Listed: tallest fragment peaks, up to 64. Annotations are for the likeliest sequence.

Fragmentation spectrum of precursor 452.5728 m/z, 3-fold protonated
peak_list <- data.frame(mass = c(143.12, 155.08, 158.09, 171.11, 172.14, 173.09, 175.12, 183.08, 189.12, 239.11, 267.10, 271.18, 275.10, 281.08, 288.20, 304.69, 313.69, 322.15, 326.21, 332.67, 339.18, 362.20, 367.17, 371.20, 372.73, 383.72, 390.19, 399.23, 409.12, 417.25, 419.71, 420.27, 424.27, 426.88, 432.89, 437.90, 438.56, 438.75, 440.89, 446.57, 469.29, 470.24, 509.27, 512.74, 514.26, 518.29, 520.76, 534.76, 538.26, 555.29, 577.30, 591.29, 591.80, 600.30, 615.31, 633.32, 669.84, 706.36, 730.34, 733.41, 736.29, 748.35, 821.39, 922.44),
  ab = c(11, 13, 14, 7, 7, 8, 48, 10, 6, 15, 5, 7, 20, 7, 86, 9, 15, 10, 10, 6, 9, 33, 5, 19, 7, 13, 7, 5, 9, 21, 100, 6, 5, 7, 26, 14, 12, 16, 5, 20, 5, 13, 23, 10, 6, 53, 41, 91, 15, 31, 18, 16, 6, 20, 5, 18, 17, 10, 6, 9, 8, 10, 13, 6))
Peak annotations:
y1 +R	175.12
y2 +L	288.20
y3 +E	417.25
y4 +T	518.29
y5 +D	633.32
y6 +D	748.35
y8^2 +LR	509.27
b2 +[Gln->pyro-Glu]-QA	183.08
b3 +R	339.18
b5^2 +LR	304.69
b6^2 +D	362.20
b7^2 +D	419.71
b8^2 +T	470.24
b9^2 +E	534.76
y1-17	158.09
y2-17	271.18
y3-18	399.23
y5-18	615.31
y6-18	730.34
b3-17	322.15
b6-17	706.36
b7-17	821.39
b8-17	922.44
a2	155.08
p-18^3	446.57
Best candidate: [Gln->pyro-Glu]-QARLRDDTELR, confident, 99%
Formula: C55H94N20O20
Share of listed intensity explained: 57%
Bonds covered: 8 of 10
Organism: Homo sapiens
Measured neutral mass: 1354.697 Da

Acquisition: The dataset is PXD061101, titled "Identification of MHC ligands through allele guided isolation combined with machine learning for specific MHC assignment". Species of origin: Homo sapiens. W6/32 immunoprecipitation of MHC class I from CHAPS lysates, TFA elution, split onto C18 Sep-Pak with 5/20/35/50% ACN or sequential elution, C18 desalting; nanoLC (EASY-nLC 1200, C18-AQ, 44 min) on Orbitrap Exploris 480 / Q Exactive, DDA. Experimental condition: strain: LP-1; material: cell line MHC class I immunopeptides; extract: 35% acetonitrile C18 elution. Protease: none. Fragmented by HCD.